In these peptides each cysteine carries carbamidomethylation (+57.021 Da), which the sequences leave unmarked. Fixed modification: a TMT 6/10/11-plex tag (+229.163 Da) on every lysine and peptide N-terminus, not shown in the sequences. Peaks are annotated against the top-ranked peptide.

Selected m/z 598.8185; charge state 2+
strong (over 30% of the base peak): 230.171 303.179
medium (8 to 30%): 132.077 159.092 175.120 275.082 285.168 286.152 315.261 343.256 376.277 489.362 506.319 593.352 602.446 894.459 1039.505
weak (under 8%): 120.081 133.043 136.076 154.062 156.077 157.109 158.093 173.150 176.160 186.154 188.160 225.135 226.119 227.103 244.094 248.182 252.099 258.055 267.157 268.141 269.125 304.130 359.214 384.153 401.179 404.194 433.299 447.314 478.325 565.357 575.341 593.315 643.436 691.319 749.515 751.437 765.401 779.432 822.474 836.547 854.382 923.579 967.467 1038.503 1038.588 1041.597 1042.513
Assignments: y1 = 175.120; y2 = 303.179; y5 = 691.319; y6 = 854.382; b1 = 343.256; b2 = 506.319; b3 = 593.352; b4 = 779.432; b5 = 894.459; y1-H2O = 157.109; y1-NH3 = 158.093; y2-H2O = 285.168; y2-NH3 = 286.152; y3-NH3 = 401.179; b3-H2O = 575.341; a1 = 315.261; a2 = 478.325; a3 = 565.357; a4 = 751.437; internal DQ = 244.094; Y immonium = 136.076; W immonium = 159.092; whole tag = 230.171
Match: LYSWDQR
Confidence: 99%
Elemental formula: C52[13C]4H82N13[15N]O15 | Error: +3.0 ppm | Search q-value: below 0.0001 | Protein: Protein XRP2 (Rp2, Q9EPK2) | Residues: 23-29 | Neutral mass: 1195.622 Da

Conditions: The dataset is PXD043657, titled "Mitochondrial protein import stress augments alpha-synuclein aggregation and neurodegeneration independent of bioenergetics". The sample comes from Mus musculus. Experimental condition: material: spinal cord, Triton X-100 insoluble fraction; extract: 0.5% Triton X-100 insoluble fraction. Digestion: trypsin. Data were collected on Orbitrap Fusion Lumos.